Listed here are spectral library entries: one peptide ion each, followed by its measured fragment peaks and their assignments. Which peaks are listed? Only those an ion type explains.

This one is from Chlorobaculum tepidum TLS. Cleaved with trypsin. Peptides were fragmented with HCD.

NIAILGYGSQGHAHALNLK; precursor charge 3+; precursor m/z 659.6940
185.128 14 internal IA
193.097 5 internal GY-CO
200.139 100 a2
221.093 3 internal GY
228.134 70 b2
260.197 9 y2
271.177 4 a3
278.114 4 internal GYG
282.146 4 b3-NH3
298.213 6 internal IAI
299.172 68 b3
341.220 3 internal LNL
374.241 14 y3
412.256 13 b4
487.325 6 y4
558.363 8 y5
588.319 4 y11++
616.830 13 y12++
695.422 12 y6
698.363 13 y13++
710.355 3 b14++
717.864 4 y14-H2O++
718.361 5 y14-NH3++
726.873 37 y14++
745.879 5 b15++
766.460 10 y7
774.906 3 y15-NH3++
783.416 32 y15++
783.917 41 y15++ isotope
839.957 13 y16++
840.458 16 y16++ isotope
866.964 5 y17-NH3++
875.476 17 y17++
875.978 21 y17++ isotope
903.520 6 y8
960.542 13 y9
1175.629 6 y11
1215.637 3 y12-NH3
1232.655 12 y12
1395.715 4 y13
1452.740 12 y14
Confidence: very high